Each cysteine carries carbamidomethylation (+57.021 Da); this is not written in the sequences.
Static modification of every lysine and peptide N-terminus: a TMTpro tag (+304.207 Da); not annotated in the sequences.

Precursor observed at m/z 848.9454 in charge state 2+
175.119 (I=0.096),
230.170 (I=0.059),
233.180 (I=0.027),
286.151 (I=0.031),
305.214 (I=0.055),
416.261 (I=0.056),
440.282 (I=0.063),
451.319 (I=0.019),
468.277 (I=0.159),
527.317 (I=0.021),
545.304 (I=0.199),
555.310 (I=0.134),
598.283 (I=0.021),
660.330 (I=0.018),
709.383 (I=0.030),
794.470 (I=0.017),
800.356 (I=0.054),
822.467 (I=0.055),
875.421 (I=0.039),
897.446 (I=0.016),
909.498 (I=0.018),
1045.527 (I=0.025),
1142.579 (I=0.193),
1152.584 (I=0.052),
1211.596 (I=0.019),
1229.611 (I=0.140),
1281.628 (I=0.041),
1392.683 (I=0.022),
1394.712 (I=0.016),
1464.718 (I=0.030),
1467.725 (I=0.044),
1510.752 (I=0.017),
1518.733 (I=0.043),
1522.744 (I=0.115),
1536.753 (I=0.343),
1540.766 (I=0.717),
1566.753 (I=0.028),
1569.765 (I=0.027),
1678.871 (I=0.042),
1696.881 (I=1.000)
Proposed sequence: YSPGLSQDEIQR - 99%
Modifications: only the fixed ones
Formula: C67[13C]7H118N18[15N]2O25
Calculated monoisotopic mass: 1695.8753 Da
Precursor mass error: +0.6 ppm
Bond coverage: 11 of 11
Protein: non-specific serine/threonine protein kinase (ALPK3, A0A9F2MY22)
Position in protein: 695-706
Observed mass: 1695.876 Da
Peak assignments: 175.119 -> y1, 286.151 -> y2-NH3, 305.214 -> intact tag, 416.261 -> y3, 440.282 -> a1, 468.277 -> b1, 527.317 -> a2, 545.304 -> y4, 555.310 -> b2, 598.283 -> internal PGLSQD, 660.330 -> y5, 709.383 -> b4, 794.470 -> a5, 822.467 -> b5, 875.421 -> y7, 909.498 -> b6, 1045.527 -> y9, 1142.579 -> y10, 1152.584 -> b8, 1211.596 -> y11-H2O, 1229.611 -> y11, 1281.628 -> b9, 1394.712 -> b10, 1696.881 -> parent

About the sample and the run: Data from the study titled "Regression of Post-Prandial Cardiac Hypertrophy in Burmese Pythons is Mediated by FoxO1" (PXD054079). This sample is of Python bivittatus origin. Recorded for this sample: material: heart ventricle tissue; mixed: pooled feeding timepoints (TMT multiplex). Protein digestion was performed with trypsin. The instrument in this experiment was Q Exactive HF-X. The peak lists were processed by MaxQuant, which moves fragments of known charge to their 1+ m/z.